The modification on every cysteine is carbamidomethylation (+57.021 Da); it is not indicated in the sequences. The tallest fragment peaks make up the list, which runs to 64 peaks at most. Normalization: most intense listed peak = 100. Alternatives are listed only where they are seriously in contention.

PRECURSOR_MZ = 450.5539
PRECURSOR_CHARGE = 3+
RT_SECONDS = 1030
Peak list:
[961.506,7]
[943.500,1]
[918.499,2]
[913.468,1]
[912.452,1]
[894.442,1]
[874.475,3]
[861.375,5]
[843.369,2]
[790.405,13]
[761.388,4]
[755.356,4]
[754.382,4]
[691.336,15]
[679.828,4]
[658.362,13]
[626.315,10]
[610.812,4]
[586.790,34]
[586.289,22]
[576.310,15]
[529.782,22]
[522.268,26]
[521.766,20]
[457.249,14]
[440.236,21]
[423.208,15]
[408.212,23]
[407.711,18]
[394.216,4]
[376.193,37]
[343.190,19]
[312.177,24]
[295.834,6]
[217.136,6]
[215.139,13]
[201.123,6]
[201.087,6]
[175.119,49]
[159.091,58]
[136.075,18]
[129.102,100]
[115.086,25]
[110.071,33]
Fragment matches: 175.12 [y1 +R] | 376.19 [y4 +GSG] | 576.31 [y6 +SI] | 691.34 [y7 +D] | 790.41 [y8 +V] | 918.50 [y9 +K] | 861.38 [b8] | 843.37 [b8-H2O] | 115.09 [a2]
Best hit: AAECKVDSIGSGR
Certainty: very strong, 98%
Other possibilities: none found
Elemental formula: C53H92N18O21S; Monoisotopic mass: 1348.6405 Da; Precursor mass error: -0.5 ppm; Explained intensity: 23%; Measured neutral mass: 1348.640 Da

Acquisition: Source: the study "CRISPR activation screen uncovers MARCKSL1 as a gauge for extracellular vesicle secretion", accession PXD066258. Sample: Homo sapiens. The protease used was trypsin. How were the ions fragmented? By HCD.